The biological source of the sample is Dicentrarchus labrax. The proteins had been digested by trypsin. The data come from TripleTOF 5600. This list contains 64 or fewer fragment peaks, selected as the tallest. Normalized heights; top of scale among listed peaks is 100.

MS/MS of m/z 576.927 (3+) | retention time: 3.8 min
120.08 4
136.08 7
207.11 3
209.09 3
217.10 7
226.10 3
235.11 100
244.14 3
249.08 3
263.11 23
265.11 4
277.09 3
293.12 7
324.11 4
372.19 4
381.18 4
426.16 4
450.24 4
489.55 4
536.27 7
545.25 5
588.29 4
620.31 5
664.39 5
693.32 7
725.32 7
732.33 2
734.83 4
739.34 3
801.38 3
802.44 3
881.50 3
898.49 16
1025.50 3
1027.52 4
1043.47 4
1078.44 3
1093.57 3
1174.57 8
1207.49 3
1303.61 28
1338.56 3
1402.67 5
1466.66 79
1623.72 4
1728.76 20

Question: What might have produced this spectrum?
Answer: DFYEM(ox)EPHKFQNK
Est. probability: 0.99
Lower-ranked matches: none

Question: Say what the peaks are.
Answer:
imm F: 120.08
imm Y: 136.08
a2: 235.11
b2: 263.11
internal EM(ox): 277.09
y3-NH3: 372.19
b3: 426.16
y4: 536.27
y5: 664.39
y11-NH3^2+: 725.32
y7: 898.49
y8: 1027.52
y9: 1174.57
y10: 1303.61
y11-CH4SO: 1402.67
y11: 1466.66

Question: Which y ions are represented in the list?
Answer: y4, y5, y7, y8, y9, y10 and y11.

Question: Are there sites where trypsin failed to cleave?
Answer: 1, located after K9.

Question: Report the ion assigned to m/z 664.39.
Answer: The ion observed at m/z 664.39 is y5. It represents the last 5 residues (KFQNK), charge 1+.

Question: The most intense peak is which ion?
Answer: m/z 235.11 is assigned as a2, that is, the first 2 residues (DF), charge 1+, minus CO.